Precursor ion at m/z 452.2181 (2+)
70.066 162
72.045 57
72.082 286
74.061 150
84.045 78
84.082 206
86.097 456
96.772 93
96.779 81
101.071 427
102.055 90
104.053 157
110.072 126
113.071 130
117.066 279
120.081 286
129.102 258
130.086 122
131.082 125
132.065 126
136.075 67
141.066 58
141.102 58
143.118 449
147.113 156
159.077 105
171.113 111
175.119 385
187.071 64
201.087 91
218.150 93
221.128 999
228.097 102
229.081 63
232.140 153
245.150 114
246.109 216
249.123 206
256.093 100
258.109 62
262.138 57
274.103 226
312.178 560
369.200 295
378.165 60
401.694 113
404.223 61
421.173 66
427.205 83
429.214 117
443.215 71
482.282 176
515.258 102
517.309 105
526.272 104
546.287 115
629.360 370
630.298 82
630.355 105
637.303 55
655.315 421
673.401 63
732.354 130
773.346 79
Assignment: TFEVDHR
Estimated confidence: near certain
Alternatives: nothing close
Elemental formula: C39H58N12O13
Theoretical neutral mass: 902.4246 Da
Mass error: -3.3 ppm
Share of listed intensity explained: 37%
Cleavages seen: 6 of 6
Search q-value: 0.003
Termini: one end was not made by the enzyme
Matched peaks: immonium V (72.082), a1 (74.061), immonium E-H2O (84.045), immonium E (102.055), immonium H (110.072), immonium F (120.081), y1 (175.119), a2 (221.128), b2 (249.123), y2 (312.178), b3 (378.165), y6(2+) (401.694), y3 (427.205), precursor-H2O(2+) (443.215), y4 (526.272), y5-H2O (637.303), y5 (655.315)

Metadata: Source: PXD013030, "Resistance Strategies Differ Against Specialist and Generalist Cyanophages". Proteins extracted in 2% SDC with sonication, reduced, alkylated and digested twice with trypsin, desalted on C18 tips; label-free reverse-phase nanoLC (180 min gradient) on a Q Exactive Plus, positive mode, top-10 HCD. Experimental condition: organism: Synechococcus; treatment: cyanophage infection. The digest was prepared with trypsin. Fragmentation | HCD.